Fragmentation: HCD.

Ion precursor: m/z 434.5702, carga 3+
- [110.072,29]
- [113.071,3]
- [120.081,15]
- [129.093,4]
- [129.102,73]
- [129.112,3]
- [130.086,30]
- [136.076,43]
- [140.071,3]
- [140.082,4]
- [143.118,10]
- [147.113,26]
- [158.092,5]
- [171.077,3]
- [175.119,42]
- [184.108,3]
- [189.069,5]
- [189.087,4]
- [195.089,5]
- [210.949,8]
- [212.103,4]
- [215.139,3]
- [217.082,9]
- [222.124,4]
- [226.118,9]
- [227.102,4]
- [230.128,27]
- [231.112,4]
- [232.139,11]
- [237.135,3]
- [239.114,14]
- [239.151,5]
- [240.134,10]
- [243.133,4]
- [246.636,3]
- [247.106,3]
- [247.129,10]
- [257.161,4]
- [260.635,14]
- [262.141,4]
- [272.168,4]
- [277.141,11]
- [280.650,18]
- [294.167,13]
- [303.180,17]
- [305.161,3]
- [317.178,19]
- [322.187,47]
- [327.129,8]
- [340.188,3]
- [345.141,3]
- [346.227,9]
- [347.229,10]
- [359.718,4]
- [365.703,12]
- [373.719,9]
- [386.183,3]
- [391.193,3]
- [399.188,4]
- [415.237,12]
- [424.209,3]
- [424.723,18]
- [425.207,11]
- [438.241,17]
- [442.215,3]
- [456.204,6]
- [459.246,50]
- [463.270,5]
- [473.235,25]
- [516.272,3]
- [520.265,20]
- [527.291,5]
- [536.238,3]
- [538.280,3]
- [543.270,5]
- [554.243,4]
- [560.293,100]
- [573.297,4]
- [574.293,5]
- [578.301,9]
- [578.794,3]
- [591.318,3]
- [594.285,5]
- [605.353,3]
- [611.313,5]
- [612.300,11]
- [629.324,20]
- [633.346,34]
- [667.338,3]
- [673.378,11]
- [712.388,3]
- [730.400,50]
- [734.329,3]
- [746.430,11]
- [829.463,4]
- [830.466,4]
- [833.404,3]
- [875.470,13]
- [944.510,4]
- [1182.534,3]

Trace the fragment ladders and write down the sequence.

The precursor sits at m/z 434.5702 with charge 3+, so the neutral mass is 1300.689 Da.

y ions read from the C-terminal end; the starting point is water plus a proton (19.018):
y1 175.119: +156.101 = R
y2 322.187: +147.068 = F
y3 459.246: +137.059 = H
y4 560.293: +101.047 = T
y5 673.378: +113.085 = L/I
y6 730.400: +57.022 = G
y7 829.463: +99.063 = V
From: last y ion; to: whole peptide (MH+); difference: 472.23 = residues left unassigned

Stepping through the b ions from the N-terminus, beginning from a proton (1.007):
b2 257.161: +256.154 = possibly K + Q (order not shown)
b4 473.235: +216.074 = possibly D + T, or E + S (order not shown)
b ion 629.324: +156.089 = possibly R, or G + V (order not shown)

From these steps alone: <gap 256.154><gap 216.074>VGLTHFR. Mass does not tell L from I, so L stands for either.

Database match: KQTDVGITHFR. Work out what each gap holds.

KQ accounts for the 256.154 gap (calc. 256.154).
TD accounts for the 216.074 gap (calc. 216.075).
The whole peptide comes to 1300.689 Da, against 1300.689 measured.

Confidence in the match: 99%
Ions assigned: 110.072 is imm H, 120.081 is imm F, 129.112 is imm R, 158.092 is y1-17, 175.119 is y1, 189.087 is internal-TD-28, 215.139 is internal-IT, 217.082 is internal-TD, 230.128 is y3^2, 239.114 is internal-TH, 239.151 is b2-18, 240.134 is b2-17, 257.161 is b2, 280.650 is y4^2, 305.161 is y2-17, 322.187 is y2, 327.129 is internal-QTD-18, 345.141 is internal-QTD, 365.703 is y6^2, 386.183 is internal-THF, 415.237 is y7^2, 442.215 is y3-17, 456.204 is b4-17, 459.246 is y3, 473.235 is b4, 543.270 is y4-17, 560.293 is y4, 578.301 is y10-18^2, 578.794 is y10-17^2, 611.313 is b6-18, 612.300 is b6-17, 629.324 is b6, 673.378 is y5, 712.388 is y6-18, 730.400 is y6, 829.463 is y7